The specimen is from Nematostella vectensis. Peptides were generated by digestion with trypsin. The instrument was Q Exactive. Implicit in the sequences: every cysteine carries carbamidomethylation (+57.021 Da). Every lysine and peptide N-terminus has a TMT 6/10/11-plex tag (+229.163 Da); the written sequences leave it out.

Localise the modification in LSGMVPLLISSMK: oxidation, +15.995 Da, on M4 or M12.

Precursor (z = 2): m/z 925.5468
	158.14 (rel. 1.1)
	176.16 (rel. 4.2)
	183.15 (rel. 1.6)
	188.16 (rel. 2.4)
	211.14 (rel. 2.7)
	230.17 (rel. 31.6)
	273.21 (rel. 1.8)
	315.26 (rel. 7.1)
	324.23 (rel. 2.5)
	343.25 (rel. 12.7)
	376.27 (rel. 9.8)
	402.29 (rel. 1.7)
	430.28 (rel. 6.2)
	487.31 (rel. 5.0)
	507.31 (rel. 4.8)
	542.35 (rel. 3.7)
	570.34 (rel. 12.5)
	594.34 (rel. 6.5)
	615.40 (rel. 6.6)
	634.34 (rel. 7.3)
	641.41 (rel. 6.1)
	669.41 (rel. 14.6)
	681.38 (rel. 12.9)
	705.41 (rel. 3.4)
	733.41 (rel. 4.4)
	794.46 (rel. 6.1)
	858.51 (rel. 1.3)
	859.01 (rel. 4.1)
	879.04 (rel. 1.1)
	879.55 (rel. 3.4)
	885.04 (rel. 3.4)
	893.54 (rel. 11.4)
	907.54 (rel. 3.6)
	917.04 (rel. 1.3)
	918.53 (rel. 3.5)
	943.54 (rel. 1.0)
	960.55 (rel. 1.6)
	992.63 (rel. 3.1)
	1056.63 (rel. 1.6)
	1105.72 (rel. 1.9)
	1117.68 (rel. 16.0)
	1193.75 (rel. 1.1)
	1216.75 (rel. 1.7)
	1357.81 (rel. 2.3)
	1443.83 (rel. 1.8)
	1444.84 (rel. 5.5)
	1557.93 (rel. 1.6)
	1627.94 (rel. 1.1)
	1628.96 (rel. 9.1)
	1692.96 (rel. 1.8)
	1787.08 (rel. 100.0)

Localization to M4 is in line with b4+ at 634.34, y4+ at 681.38 and y8+ at 1117.68; localization to M12 is not. Answer: M4 (LSGM[+15.9949]VPLLISSMK).

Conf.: 99%
Peaks accounted for: 230.17: intact tag, 315.26: a1+, 324.23: int. PLL, 343.25: b1+, 376.27: y1+, 402.29: a2+, 430.28: b2+, 487.31: b3+, 507.31: y2+, 570.34: b4-CH4SO+, 594.34: y3+, 634.34: b4+, 669.41: b5-CH4SO+, 681.38: y4+, 705.41: a5+, 733.41: b5+, 794.46: y5+, 879.55: b7-CH4SO+, 893.54: parent-CH4SO++, 907.54: y6+, 943.54: b7+, 992.63: b8-CH4SO+, 1056.63: b8+, 1105.72: b9-CH4SO+, 1117.68: y8+, 1216.75: y9+, 1443.83: y12-CH4SO+